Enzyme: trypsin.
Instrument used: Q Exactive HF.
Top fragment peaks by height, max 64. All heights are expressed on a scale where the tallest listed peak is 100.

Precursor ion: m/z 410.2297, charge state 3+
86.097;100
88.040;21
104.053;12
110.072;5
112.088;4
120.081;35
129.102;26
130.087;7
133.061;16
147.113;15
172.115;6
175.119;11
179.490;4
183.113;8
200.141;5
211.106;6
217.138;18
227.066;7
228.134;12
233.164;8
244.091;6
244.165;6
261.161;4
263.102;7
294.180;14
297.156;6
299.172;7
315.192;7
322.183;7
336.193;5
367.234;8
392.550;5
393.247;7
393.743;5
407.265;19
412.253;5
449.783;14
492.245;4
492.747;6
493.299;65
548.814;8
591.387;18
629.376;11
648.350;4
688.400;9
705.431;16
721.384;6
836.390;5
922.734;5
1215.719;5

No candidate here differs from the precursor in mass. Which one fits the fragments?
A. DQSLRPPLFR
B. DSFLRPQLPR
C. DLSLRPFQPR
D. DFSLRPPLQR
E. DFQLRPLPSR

A, that is, DQSLRPPLFR.

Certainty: 99%
Assigned peaks:
  86.097 immonium L/I
  88.040 a1
  112.088 immonium R-NH3
  120.081 immonium F
  175.119 y1
  227.066 b2-NH3
  233.164 internal-LF-CO
  244.091 b2
  261.161 internal-LF
  315.192 y5++
  322.183 y2
  393.247 y6++
  449.783 y7++
  493.299 y8++
  548.814 y9-NH3++
  629.376 y5